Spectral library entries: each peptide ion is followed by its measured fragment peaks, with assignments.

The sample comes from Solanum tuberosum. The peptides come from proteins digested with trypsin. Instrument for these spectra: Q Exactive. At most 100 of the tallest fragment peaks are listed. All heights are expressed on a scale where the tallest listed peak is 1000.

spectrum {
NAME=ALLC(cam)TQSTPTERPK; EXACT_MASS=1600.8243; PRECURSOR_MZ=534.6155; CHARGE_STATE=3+
120.081: 11,
136.075: 22,
143.117: 20,
157.133: 45 <a2>,
175.119: 18,
177.102: 21,
185.128: 32 <b2>,
207.112: 10,
210.621: 13,
226.154: 15 <y2-H2O>,
230.112: 12 <TQ internal>,
244.165: 75 <y2>,
249.159: 20,
252.108: 43,
258.160: 16,
274.121: 33 <LC(cam) internal>,
284.157: 10,
291.616: 13,
299.134: 10,
304.160: 16,
364.207: 59 <y6 2+>,
365.138: 12,
375.168: 11 <LC(cam)T internal>,
379.145: 10,
383.147: 20,
387.197: 35 <TER internal>,
390.141: 16 <C(cam)TQ internal>,
400.264: 19 <y3>,
415.191: 39,
440.225: 15,
470.709: 78,
478.247: 131,
484.250: 386 <PTER internal>,
505.219: 43,
513.766: 19 <y9-NH3 2+>,
529.310: 22 <y4>,
532.740: 22,
562.260: 27,
563.791: 22 <y10-H2O 2+>,
567.286: 23,
572.802: 67 <y10 2+>,
599.313: 33,
630.355: 87 <y5>,
634.791: 46,
644.308: 39 <y11-NH3 2+>,
652.815: 182 <y11 2+>,
673.288: 46,
709.360: 237 <y12 2+>,
727.408: 1000 <y6>,
770.449: 123,
782.337: 183,
828.457: 183 <y7>,
858.441: 132,
915.488: 476 <y8>,
1043.547: 225 <y9>,
1144.589: 334 <y10>
}
Assignment confidence: 99%

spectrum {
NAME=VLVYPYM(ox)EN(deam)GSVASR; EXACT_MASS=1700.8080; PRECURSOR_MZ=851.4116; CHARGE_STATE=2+
185.164: 17 <a2>,
213.159: 69 <b2>,
233.127: 10,
312.227: 59 <b3>,
408.156: 11 <PYM(ox) internal>,
565.740: 10 <y10 2+>,
576.307: 138 <y6>,
582.268: 44 <y11-CH4SO 2+>,
605.263: 15 <y11-H2O 2+>,
614.268: 257 <y11 2+>,
663.799: 38 <y12-CH4SO 2+>,
691.333: 82 <y7>,
695.798: 197 <y12 2+>,
820.377: 111 <y8>,
842.468: 44,
903.412: 68 <y9-CH4SO>,
967.411: 110 <y9>,
1066.476: 85 <y10-CH4SO>,
1130.473: 127 <y10>,
1163.529: 771 <y11-CH4SO>,
1209.517: 56 <y11-H2O>,
1227.527: 1000 <y11>,
1326.595: 229 <y12-CH4SO>,
1390.590: 336 <y12>,
1489.657: 104 <y13>
}
Assignment confidence: 99%